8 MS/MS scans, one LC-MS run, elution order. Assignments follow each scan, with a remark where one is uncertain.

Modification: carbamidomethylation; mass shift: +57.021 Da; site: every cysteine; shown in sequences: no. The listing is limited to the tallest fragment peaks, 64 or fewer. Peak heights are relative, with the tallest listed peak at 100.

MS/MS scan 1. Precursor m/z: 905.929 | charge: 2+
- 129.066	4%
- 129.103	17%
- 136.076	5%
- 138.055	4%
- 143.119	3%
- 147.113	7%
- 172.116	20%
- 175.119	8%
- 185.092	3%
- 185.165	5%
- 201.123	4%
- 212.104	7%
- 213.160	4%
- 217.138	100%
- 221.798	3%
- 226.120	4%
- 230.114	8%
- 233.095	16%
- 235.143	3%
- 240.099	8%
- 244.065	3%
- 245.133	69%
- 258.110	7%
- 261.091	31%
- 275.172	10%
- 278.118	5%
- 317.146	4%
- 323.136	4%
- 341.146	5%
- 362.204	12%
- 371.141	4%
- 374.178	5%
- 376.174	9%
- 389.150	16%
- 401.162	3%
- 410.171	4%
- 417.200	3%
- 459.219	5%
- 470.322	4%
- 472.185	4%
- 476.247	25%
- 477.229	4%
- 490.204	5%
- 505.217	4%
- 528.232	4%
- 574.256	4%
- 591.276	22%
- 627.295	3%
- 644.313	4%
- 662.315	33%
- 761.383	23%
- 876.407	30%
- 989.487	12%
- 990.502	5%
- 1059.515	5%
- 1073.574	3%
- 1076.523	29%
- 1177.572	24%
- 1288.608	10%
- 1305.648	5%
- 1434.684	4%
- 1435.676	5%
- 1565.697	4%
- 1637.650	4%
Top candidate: MIMEQTSLDVADNSGAK via the M+1 peak
Match confidence: 99%
Explained intensity: 82%
Peaks accounted for:
| m/z | ion |
|---|---|
| 147.113 | y1+ |
| 275.172 | y3+ |
| 362.204 | y4+ |
| 476.247 | y5+ |
| 591.276 | y6+ |
| 662.315 | y7+ |
| 761.383 | y8+ |
| 876.407 | y9+ |
| 989.487 | y10+ |
| 1076.523 | y11+ |
| 1177.572 | y12+ |
| 1305.648 | y13+ |
| 1434.684 | y14+ |
| 1565.697 | y15+ |
| 245.133 | b2+ |
| 376.174 | b3+ |
| 505.217 | b4+ |
| 129.103 | y1-H2O+ |
| 201.123 | y2-NH3+ |
| 459.219 | y5-NH3+ |
| 574.256 | y6-NH3+ |
| 1288.608 | y13-NH3+ |
| 644.313 | y13-H2O++ |
| 217.138 | a2+ |
| 129.066 | internal GA |
| 212.104 | internal QT-H2O |
| 230.114 | internal QT |
| 233.095 | internal ME-CO |
| 240.099 | internal EQ-H2O |
| 258.110 | internal EQ |
| 261.091 | internal ME |
| 317.146 | internal QTS |
| 371.141 | internal MEQ-H2O |
| 374.178 | internal IME |
| 389.150 | internal MEQ |
| 417.200 | internal TSLD |
| 1435.676 | y14+ 13C |

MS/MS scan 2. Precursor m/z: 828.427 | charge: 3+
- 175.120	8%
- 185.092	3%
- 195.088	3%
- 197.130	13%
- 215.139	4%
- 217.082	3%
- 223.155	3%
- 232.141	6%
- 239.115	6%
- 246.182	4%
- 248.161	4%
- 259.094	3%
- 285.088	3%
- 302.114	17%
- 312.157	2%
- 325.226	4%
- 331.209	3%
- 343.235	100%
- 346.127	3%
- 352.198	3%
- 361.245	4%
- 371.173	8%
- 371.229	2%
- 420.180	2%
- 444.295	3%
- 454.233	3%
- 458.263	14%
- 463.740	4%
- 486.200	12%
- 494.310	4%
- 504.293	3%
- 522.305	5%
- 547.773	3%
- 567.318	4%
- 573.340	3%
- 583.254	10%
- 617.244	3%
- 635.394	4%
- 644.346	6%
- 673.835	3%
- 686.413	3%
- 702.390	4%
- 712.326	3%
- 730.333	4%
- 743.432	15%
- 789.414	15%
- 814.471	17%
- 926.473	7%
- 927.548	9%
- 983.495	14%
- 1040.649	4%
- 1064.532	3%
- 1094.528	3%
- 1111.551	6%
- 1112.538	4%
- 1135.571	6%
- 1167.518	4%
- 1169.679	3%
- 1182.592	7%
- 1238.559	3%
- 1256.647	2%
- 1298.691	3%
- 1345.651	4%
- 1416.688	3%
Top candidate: LGITHIDNAEAYAQGHSEELVGR via the M+3 peak
Match confidence: 90%
Explained intensity: 28%
Peaks accounted for:
| m/z | ion |
|---|---|
| 175.120 | y1+ |
| 232.141 | y2+ |
| 331.209 | y3+ |
| 444.295 | y4+ |
| 573.340 | y5+ |
| 702.390 | y6+ |
| 789.414 | y7+ |
| 926.473 | y8+ |
| 463.740 | y8++ |
| 983.495 | y9+ |
| 1111.551 | y10+ |
| 1182.592 | y11+ |
| 1345.651 | y12+ |
| 1416.688 | y13+ |
| 522.305 | b5+ |
| 635.394 | b6+ |
| 1064.532 | b10+ |
| 1135.571 | b11+ |
| 1094.528 | y10-NH3+ |
| 547.773 | y10-NH3++ |
| 504.293 | b5-H2O+ |
| 494.310 | a5+ |
| 346.127 | internal SEE |
| 352.198 | internal ITH |

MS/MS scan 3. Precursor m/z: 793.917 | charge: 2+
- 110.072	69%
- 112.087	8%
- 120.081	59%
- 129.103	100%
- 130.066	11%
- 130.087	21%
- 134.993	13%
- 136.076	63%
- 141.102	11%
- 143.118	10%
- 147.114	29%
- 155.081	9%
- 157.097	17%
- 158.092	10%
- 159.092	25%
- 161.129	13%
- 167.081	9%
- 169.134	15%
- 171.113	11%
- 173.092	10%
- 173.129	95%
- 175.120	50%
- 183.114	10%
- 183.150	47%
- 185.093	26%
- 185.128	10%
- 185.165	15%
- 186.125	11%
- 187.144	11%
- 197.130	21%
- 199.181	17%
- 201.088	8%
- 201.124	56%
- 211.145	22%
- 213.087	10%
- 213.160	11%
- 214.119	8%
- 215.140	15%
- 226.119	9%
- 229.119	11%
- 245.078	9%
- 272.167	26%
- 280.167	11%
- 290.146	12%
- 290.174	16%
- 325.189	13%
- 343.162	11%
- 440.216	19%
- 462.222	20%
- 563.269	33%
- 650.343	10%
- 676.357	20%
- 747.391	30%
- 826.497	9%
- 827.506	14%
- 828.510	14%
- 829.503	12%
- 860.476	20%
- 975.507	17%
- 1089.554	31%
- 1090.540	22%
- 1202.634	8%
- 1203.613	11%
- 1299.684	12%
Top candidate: SISPLNDLALTGDE[Methyl]K
Match confidence: 90%
Explained intensity: 42%
Peaks accounted for:
| m/z | ion |
|---|---|
| 147.114 | y1+ |
| 290.174 | y2+ |
| 462.222 | y4+ |
| 563.269 | y5+ |
| 676.357 | y6+ |
| 747.391 | y7+ |
| 860.476 | y8+ |
| 975.507 | y9+ |
| 1089.554 | y10+ |
| 1202.634 | y11+ |
| 1299.684 | y12+ |
| 650.343 | y12++ |
| 201.124 | b2+ |
| 129.103 | y1-H2O+ |
| 130.087 | y1-NH3+ |
| 183.114 | b2-H2O+ |
| 173.129 | a2+ |
| 325.189 | internal PLN |
| 343.162 | internal LND |
| 440.216 | internal PLND |

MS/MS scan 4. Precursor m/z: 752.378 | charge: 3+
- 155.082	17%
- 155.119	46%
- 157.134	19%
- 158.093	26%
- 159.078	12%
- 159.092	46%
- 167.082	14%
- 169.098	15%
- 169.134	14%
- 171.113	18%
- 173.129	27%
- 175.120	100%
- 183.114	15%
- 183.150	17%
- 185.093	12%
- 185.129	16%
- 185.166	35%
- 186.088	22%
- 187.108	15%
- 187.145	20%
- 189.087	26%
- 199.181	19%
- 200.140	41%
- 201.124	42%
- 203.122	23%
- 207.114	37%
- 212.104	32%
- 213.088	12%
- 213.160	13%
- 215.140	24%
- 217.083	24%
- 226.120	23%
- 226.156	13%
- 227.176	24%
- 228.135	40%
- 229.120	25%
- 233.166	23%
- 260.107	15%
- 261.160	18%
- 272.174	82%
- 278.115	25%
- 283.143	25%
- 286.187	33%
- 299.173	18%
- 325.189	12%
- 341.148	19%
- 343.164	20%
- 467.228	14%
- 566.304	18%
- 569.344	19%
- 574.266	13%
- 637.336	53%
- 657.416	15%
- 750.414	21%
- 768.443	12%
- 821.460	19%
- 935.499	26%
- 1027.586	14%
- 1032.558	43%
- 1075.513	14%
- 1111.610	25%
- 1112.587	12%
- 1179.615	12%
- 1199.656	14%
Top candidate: DTYNLKPQDFPNALAVYER via the M+1 peak
Match confidence: 98%
Explained intensity: 29%
Peaks accounted for:
| m/z | ion |
|---|---|
| 175.120 | y1+ |
| 467.228 | y3+ |
| 566.304 | y4+ |
| 637.336 | y5+ |
| 750.414 | y6+ |
| 821.460 | y7+ |
| 935.499 | y8+ |
| 1032.558 | y9+ |
| 1179.615 | y10+ |
| 217.083 | b2+ |
| 1075.513 | b9+ |
| 158.093 | y1-NH3+ |
| 189.087 | a2+ |
| 283.143 | internal PNA |
| 299.173 | internal NAL |
| 341.148 | internal PQD |

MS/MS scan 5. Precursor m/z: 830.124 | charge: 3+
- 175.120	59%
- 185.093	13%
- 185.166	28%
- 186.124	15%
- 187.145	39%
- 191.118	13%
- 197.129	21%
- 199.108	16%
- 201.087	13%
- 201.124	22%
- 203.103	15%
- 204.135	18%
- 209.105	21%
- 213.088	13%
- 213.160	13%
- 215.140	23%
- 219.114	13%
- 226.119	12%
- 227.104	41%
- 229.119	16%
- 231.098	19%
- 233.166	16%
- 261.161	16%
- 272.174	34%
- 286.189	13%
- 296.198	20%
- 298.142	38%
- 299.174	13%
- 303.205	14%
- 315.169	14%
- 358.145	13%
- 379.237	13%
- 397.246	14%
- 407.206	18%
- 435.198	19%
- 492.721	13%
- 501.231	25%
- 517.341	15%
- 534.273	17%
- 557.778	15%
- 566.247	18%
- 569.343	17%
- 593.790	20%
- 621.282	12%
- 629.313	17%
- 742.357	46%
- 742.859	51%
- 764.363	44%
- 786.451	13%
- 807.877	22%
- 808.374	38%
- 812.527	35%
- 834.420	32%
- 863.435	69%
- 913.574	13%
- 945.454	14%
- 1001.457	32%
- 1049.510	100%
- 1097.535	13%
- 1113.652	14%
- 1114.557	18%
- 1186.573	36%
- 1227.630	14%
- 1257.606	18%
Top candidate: TEEDKNVNALLFAETPVVTIVGK via the M+1 peak
Match confidence: 90%
Explained intensity: 19%
Peaks accounted for:
| m/z | ion |
|---|---|
| 204.135 | y2+ |
| 303.205 | y3+ |
| 517.341 | y5+ |
| 812.527 | y8+ |
| 913.574 | y9+ |
| 1113.652 | y11+ |
| 231.098 | b2+ |
| 1001.457 | b9+ |
| 501.231 | b9++ |
| 1114.557 | b10+ |
| 557.778 | b10++ |
| 1227.630 | b11+ |
| 186.124 | y2-H2O+ |
| 213.088 | b2-H2O+ |
| 492.721 | b9-NH3++ |
| 203.103 | a2+ |

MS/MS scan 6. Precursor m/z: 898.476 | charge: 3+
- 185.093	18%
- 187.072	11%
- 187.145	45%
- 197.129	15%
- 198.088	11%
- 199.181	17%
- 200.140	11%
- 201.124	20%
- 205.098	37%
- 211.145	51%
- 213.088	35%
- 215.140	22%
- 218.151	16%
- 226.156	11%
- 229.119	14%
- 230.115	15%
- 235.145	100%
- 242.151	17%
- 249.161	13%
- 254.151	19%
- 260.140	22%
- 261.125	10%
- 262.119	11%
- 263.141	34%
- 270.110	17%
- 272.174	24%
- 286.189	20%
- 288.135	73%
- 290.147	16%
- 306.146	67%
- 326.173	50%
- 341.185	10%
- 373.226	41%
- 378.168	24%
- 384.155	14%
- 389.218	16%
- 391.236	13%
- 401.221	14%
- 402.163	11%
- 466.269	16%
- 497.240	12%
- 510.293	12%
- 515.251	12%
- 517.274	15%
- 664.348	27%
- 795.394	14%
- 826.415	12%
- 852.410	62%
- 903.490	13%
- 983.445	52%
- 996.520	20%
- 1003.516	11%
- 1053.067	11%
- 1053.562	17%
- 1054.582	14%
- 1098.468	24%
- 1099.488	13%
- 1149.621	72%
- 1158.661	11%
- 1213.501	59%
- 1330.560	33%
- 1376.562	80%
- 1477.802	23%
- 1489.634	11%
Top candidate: YVDPLIGENTINTLPDKTIETFAK via the M+1 peak
Match confidence: 90%
Explained intensity: 28%
Peaks accounted for:
| m/z | ion |
|---|---|
| 218.151 | y2+ |
| 466.269 | y4+ |
| 1149.621 | y10+ |
| 1477.802 | y13+ |
| 903.490 | y16++ |
| 996.520 | y18++ |
| 1053.067 | y19++ |
| 263.141 | b2+ |
| 378.168 | b3+ |
| 200.140 | y2-H2O+ |
| 201.124 | y2-NH3+ |
| 235.145 | a2+ |
| 326.173 | internal DPL |
| 341.185 | internal PDK |
| 402.163 | internal GENT |
| 510.293 | internal PLIGE |
| 1053.562 | y19++ 13C |

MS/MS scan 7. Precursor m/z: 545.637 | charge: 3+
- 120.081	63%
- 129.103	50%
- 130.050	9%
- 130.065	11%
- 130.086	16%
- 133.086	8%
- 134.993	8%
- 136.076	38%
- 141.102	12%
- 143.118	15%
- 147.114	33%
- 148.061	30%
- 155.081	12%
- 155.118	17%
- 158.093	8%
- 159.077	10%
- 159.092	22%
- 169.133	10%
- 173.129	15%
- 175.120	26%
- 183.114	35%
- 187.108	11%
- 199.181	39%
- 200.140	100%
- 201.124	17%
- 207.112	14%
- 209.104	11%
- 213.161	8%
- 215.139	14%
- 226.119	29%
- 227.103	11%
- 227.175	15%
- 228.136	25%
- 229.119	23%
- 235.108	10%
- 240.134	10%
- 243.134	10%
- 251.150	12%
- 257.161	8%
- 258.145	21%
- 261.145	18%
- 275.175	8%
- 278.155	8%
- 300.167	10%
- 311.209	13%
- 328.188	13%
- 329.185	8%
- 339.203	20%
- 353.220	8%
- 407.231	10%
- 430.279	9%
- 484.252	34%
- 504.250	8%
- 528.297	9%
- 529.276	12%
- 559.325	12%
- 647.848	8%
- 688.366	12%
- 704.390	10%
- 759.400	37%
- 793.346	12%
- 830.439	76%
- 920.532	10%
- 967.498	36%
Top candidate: NLIDVLHAAEE[Methyl]IQR
Match confidence: 30%
Alternatives: NLIDVLHAAEEIQR[Methyl] (10%)
Same sequence; the site is what is uncertain.
Peaks accounted for, assuming the first:
| m/z | ion |
|---|---|
| 175.120 | y1+ |
| 559.325 | y4+ |
| 688.366 | y5+ |
| 759.400 | y6+ |
| 830.439 | y7+ |
| 967.498 | y8+ |
| 484.252 | y8++ |
| 647.848 | y11++ |
| 704.390 | y12++ |
| 228.136 | b2+ |
| 158.093 | y1-NH3+ |
| 200.140 | a2+ |
| 328.188 | internal IDV |

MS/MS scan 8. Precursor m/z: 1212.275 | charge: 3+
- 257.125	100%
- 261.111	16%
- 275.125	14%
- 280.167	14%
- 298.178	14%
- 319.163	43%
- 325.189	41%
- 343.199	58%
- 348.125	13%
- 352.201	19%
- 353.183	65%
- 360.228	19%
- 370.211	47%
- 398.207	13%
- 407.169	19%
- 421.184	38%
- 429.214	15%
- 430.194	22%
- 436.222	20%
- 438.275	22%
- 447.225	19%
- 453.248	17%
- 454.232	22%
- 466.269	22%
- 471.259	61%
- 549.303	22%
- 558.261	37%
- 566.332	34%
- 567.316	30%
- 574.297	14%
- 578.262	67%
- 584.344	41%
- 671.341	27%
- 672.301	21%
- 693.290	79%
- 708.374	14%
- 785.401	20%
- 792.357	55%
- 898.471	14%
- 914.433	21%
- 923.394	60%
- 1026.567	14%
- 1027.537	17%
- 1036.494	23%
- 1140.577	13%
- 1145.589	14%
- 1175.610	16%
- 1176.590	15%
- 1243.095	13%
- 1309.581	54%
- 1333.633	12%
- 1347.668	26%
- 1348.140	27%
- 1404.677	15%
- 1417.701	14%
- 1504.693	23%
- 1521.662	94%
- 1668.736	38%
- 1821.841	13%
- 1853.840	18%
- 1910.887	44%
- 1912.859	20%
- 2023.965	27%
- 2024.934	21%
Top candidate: TIQQLIENPLSMEILGGKFPDGSEIMVDMQDGK via the M+1 peak
Match confidence: 98%
Explained intensity: 65%
Peaks accounted for:
| m/z | ion |
|---|---|
| 319.163 | y3+ |
| 447.225 | y4+ |
| 578.262 | y5+ |
| 693.290 | y6+ |
| 792.357 | y7+ |
| 923.394 | y8+ |
| 1036.494 | y9+ |
| 1309.581 | y12+ |
| 1521.662 | y14+ |
| 1668.736 | y15+ |
| 1853.840 | y17+ |
| 1910.887 | y18+ |
| 2023.965 | y19+ |
| 1347.668 | y25++ |
| 1404.677 | y26++ |
| 343.199 | b3+ |
| 471.259 | b4+ |
| 584.344 | b5+ |
| 429.214 | y4-H2O+ |
| 430.194 | y4-NH3+ |
| 325.189 | b3-H2O+ |
| 453.248 | b4-H2O+ |
| 454.232 | b4-NH3+ |
| 566.332 | b5-H2O+ |
| 567.316 | b5-NH3+ |
| 257.125 | internal QQ |
| 280.167 | internal PLS-H2O |
| 298.178 | internal PLS |
| 348.125 | internal SME |
| 370.211 | internal IQQ |
| 558.261 | internal PLSME |

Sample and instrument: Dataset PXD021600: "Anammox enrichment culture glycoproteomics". Species in the dataset: Candidatus Kuenenia stuttgartensis and Candidatus Brocadia sapporoensis. enzyme=trypsin. Fragmentation was carried out by HCD, with Q Exactive as the instrument.